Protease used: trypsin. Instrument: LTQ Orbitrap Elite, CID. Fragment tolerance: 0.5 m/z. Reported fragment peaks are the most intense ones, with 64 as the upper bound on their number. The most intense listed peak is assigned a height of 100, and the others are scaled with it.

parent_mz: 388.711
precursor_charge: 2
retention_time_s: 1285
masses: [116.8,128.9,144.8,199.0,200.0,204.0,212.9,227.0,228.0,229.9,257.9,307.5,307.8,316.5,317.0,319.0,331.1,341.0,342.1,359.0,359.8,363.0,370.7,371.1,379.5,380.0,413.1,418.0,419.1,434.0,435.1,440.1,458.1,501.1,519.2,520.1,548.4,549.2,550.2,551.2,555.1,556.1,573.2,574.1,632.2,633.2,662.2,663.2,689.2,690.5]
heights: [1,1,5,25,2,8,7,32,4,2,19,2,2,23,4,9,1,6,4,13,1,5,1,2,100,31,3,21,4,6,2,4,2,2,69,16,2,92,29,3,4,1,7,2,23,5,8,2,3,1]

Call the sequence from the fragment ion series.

A precursor at m/z 388.711 with charge 2+ means a neutral mass of 775.407 Da.

y ions in order from the C-terminus, measured from water plus a proton (19.018):
y2 204.0: +185.0 = a gap that could be A + N, or G + K/Q
y3 319.0: +115.0 = D
y4 418.0: +99.0 = V
y5 519.2: +101.2 = T
y6 632.2: +113.0 = L/I
y7 689.2: +57.0 = G
Going from the last y ion to the whole peptide (MH+): 87.2 = S

Start at 1.007 (a proton) and follow the b series from the N-terminus:
b2 144.8: +143.8 = a gap that could be G + S
b3 257.9: +113.1 = L/I
b4 359.0: +101.1 = T
b5 458.1: +99.1 = V
b6 573.2: +115.1 = D
From: last b ion; to: whole peptide (MH+ - H2O); difference: 185.2 = a gap that could be A + N, or G + K/Q

Reading, N- to C-terminus: SGLTVD[gap 185.0] (unresolved stretches are given as masses). Each L may be isoleucine.

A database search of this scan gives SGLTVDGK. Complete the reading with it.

The gap of 185.0 is GK, calculated 185.116.
Its calculated mass is 775.408 Da, and the precursor gives 775.407.

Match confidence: almost certain, 99%
Identified fragments: 379.5 = parent-H2O++ | 519.2 = y5 | 316.5 = y6++ | 632.2 = y6 | 418.0 = y4 | 257.9 = b3 | 520.1 = y5 iso1 | 359.0 = b4 | 319.0 = y3 | 204.0 = y2 | 573.2 = b6 | 341.0 = b4-H2O | 633.2 = y6 iso1 | 144.8 = b2 | 555.1 = b6-H2O | 419.1 = y4 iso1 | 440.1 = b5-H2O | 689.2 = y7 | 229.9 = a3 | 458.1 = b5 | 574.1 = b6 iso1 | 556.1 = b6-H2O iso1 | 359.8 = b4 iso1